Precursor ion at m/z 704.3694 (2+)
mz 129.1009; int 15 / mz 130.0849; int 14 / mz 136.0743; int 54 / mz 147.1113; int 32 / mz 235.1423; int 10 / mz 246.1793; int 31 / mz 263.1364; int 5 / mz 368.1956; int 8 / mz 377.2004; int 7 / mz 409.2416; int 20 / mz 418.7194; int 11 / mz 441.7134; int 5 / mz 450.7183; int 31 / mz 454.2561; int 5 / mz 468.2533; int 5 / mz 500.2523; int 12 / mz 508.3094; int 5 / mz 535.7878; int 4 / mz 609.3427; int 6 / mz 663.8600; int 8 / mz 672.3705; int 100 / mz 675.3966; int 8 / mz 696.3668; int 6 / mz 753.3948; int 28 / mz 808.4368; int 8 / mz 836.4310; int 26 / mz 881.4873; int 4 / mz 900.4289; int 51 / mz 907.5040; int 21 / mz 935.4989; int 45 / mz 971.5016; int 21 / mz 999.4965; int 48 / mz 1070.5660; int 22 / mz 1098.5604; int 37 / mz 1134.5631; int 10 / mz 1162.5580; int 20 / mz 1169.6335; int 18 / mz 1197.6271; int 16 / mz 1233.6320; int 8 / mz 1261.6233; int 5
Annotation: 147.11 [y1]; 246.18 [y2]; 409.24 [y3]; 508.31 [y4]; 609.34 [b6]; 696.37 [b7]; 753.39 [b8]; 377.20 [b8(2+)]; 900.43 [b9]; 450.72 [b9(2+)]; 999.50 [b10]; 500.25 [b10(2+)]; 1162.56 [b11]; 1261.62 [b12]; 129.10 [y1-H2O]; 130.08 [y1-NH3]; 368.20 [b8-H2O(2+)]; 836.43 [b9-CH4SO]; 441.71 [b9-H2O(2+)]; 935.50 [b10-CH4SO]; 1098.56 [b11-CH4SO]; 1197.63 [b12-CH4SO]; 971.50 [a10]; 1134.56 [a11]; 1233.63 [a12]; 672.37 [parent-CH4SO(2+)]; 235.14 [internal VY-CO]; 263.14 [internal VY]; 136.07 [Imm-Y]
Peptide call: RPQVGASGM[Oxidation]VYVK
Probability: 0.99
Mods: oxidation on M9 | Precursor error: -6.9 ppm | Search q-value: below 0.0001 | From protein: Aspartate--tRNA ligase (aspS, A5FKJ2) | Protein's organism: Flavobacterium johnsoniae | Measured neutral mass: 1406.724 Da | Residues whose order the peaks leave open: R1-A6

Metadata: The sample was sourced from Flavobacterium johnsoniae UW101. The sample: strain: UW101; material: soluble fraction; extract: SDS-PAGE gel bands, trypsin digest. The enzyme used for digestion was trypsin. Note that the instrument was Orbitrap Fusion Lumos.